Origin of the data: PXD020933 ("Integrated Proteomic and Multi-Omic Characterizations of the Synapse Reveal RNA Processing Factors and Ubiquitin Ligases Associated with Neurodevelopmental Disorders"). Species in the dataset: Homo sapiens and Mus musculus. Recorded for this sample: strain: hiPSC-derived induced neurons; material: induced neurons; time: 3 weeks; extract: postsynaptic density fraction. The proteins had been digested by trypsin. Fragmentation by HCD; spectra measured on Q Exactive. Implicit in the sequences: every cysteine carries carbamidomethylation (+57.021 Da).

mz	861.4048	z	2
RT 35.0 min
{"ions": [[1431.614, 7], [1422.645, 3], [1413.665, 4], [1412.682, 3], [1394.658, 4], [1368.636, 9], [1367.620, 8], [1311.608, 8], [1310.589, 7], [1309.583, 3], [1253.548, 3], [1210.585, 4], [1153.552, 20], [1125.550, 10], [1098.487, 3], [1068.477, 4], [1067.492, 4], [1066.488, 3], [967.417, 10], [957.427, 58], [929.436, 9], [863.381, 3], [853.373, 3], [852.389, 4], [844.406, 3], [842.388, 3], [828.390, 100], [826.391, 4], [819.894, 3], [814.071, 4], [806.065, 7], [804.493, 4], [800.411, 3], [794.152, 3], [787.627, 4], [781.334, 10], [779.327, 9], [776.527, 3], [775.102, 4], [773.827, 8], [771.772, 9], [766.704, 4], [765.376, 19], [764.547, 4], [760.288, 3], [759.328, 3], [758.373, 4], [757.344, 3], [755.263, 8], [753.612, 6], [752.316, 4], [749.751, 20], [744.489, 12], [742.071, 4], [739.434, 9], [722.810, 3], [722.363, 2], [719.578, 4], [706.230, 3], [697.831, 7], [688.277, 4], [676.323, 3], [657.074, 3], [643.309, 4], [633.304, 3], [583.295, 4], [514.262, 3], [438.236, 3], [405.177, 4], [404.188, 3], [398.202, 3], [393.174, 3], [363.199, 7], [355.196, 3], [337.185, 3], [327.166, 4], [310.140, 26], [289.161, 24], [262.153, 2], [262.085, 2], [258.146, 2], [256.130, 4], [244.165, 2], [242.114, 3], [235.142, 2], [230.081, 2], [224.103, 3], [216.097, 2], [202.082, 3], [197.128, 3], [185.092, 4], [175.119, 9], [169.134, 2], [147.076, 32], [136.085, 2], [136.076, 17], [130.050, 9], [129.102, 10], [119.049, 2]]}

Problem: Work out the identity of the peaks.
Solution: 147.076: y1+ +Q, 310.140: y2+ +Y, 765.376: y7+, 514.262: b4+, 643.309: b5+ +E, 757.344: b6+ +N, 828.390: b7+ +A, 957.427: b8+ +E, 1153.552: b10+ +PV, 1210.585: b11+ +G, 1311.608: b12+ +T, 1412.682: b13+ +T, 130.050: y1-NH3+, 393.174: y3-H2O+, 1394.658: b13-H2O+, 697.831: b13-H2O++, 929.436: a8+, 1125.550: a10+, 852.389: prec-H2O++, 169.134: int(PV-CO), 197.128: int(PV), 258.146: int(VGT), 355.196: int(PVGT), 136.076: Y immonium

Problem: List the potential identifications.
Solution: {"LREDENAEPVGTTYQ": 0.99}

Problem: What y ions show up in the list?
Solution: y1, y2 and y7.